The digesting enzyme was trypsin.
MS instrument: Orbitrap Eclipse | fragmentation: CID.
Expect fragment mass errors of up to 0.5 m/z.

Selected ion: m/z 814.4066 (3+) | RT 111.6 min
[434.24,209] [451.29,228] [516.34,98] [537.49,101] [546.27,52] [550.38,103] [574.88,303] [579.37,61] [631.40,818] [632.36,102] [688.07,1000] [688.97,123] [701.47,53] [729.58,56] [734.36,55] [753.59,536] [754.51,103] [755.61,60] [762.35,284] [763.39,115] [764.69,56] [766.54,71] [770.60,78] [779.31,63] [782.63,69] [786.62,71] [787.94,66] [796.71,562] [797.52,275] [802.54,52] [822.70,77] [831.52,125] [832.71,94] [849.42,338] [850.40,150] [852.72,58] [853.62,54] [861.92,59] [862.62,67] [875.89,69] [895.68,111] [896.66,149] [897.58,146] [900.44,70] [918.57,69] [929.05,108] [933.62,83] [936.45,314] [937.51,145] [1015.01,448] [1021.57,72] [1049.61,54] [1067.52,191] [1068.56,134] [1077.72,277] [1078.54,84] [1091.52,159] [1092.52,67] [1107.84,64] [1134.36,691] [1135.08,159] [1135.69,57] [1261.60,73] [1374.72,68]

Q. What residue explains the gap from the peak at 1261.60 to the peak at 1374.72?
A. A gap of 113.12 fits leucine or isoleucine (L/I), residue mass 113.08.

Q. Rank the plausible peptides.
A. (tmtpro)-EPGC(cam)ETIGLLMSSMDDLIR (almost certain)

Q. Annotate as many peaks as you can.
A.
y4 516.34
y6 762.35
y7 849.42
y8 936.45
y9 1067.52
b1 434.24
b7 1091.52
b8++ 574.88
b9 1261.60
b10 1374.72
b10++ 688.07
b11++ 753.59
b12++ 796.71
b17++ 1077.72
b18++ 1134.36
b12-H2O++ 787.94
y5 or b9++ 631.40
y6 13C 763.39
y7 13C 850.40
y8 13C 937.51
y9 13C 1068.56
b7 13C 1092.52

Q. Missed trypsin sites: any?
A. There are none.

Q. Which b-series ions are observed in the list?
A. b1, b7, b8, b9, b10, b11, b12, b17 and b18.

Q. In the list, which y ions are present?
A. y4, y6, y7, y8 and y9.

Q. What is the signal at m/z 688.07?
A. The peak at m/z 688.07 is the ion b10++, which here means the first 10 residues (EPGCETIGLL), charge 2+.